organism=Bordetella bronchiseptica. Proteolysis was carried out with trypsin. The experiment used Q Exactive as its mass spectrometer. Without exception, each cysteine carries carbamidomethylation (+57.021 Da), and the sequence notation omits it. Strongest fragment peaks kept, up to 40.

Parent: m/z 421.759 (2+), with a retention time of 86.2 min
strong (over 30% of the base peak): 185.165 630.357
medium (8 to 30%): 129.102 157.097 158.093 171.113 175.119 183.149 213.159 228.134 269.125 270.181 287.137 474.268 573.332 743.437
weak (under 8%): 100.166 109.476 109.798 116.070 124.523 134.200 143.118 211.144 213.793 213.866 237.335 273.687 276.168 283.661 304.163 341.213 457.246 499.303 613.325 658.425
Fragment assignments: {"129.102": "int. GV-CO", "143.118": "int. LG-CO", "157.097": "int. GV", "158.093": "y1-NH3", "171.113": "int. LG", "175.119": "y1", "185.165": "a2", "213.159": "b2", "228.134": "int. GVA", "270.181": "b3", "287.137": "y2-NH3", "304.163": "y2", "457.246": "y4-NH3", "474.268": "y4", "573.332": "y5", "613.325": "y6-NH3", "630.357": "y6", "743.437": "y7"}
Putative IDs:
1. VLGVAVER 99%
Modifications: none; Bonds covered: 6 of 7; From protein: Phenylalanine--tRNA ligase beta subunit (pheT, Q7WKR4); Protein's organism: Bordetella bronchiseptica